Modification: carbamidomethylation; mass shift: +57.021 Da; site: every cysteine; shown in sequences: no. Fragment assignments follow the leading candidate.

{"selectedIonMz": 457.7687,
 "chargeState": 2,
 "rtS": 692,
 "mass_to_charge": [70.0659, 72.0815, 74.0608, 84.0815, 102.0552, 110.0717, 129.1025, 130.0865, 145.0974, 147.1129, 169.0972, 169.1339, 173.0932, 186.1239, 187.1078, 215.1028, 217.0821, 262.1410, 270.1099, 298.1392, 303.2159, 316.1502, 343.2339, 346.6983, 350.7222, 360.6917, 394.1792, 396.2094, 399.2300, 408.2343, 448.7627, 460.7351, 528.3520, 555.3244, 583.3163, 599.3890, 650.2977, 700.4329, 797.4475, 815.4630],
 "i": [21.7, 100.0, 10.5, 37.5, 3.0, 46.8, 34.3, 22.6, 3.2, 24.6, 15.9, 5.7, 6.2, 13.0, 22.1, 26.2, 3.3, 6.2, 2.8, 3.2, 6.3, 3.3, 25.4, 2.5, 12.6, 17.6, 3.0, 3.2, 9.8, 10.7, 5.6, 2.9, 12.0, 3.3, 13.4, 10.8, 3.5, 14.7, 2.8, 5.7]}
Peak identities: 70.0659: imm P; 72.0815: imm V; 74.0608: imm T; 84.0815: imm K-NH3; 129.1025: y1-H2O; 130.0865: y1-NH3; 145.0974: TA-CO internal; 147.1129: y1; 173.0932: TA internal; 186.1239: GK internal; 187.1078: a2; 215.1028: b2; 217.0821: DT internal; 298.1392: b3-H2O; 316.1502: b3; 343.2339: y3; 350.7222: y7++; 399.2300: y8-H2O++; 408.2343: y8++; 448.7627: prec-H2O++; 528.3520: y5; 599.3890: y6; 700.4329: y7; 797.4475: y8-H2O; 815.4630: y8
Sequence: VDTAGKPVK, probability 0.99
PTMs: none
Chemical formula: C40H71N11O13
Calculated mass: 913.5233 Da
Share of listed intensity explained: 76%
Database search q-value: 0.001
Measured neutral mass: 913.523 Da

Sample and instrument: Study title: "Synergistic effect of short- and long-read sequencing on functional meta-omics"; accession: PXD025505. Sample details: organism: human gut metagenome; material: feces; clinical group: healthy; extract: protein fraction from sequential DNA/RNA/protein extraction, in-gel tryptic digest. The protein sample was treated with trypsin for digestion. Spectra were acquired on Q Exactive HF.